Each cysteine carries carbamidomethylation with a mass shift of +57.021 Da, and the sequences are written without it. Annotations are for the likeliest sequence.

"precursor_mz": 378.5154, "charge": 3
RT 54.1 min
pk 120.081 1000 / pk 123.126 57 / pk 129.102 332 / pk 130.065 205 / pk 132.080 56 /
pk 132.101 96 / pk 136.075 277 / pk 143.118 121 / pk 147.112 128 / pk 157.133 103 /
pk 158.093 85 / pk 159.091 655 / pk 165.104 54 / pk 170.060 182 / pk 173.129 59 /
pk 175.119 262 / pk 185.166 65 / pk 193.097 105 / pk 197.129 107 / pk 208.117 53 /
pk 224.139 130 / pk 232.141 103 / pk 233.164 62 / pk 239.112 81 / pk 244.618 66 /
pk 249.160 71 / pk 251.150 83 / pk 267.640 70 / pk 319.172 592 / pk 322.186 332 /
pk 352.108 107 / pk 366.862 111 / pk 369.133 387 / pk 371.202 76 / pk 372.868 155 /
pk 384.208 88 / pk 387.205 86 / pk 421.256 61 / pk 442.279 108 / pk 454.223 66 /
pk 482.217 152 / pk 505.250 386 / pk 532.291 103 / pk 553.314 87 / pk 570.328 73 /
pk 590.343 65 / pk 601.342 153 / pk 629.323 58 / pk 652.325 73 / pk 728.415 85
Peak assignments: 120.081: imm F; 158.093: y1-NH3; 159.091: imm W; 175.119: y1; 232.141: y2; 244.618: y4-NH3++; 251.150: internal HL; 319.172: y3; 322.186: internal AHL; 369.133: b3; 454.223: a4; 482.217: b4; 505.250: y4; 652.325: y5
Leading candidate: CAHLFWSGR
P(correct): 0.99
Mods: only the fixed ones | Formula: C51H72N16O12S | Error: +0.6 ppm | Explained intensity: 53% | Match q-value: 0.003 | Cleavage: one end was not made by the enzyme | Order not fixed by the main ion series: C1-H3

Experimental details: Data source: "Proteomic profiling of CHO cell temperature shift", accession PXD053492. The sample was sourced from Cricetulus griseus. Sample conditions: strain: CHO-K1 (monoclonal antibody producing); material: cells; medium: SFM-II; treatment: 37 °C (no shift). Digested with trypsin. The peptide ions were fragmented by HCD; the mass spectrometer was Orbitrap Eclipse.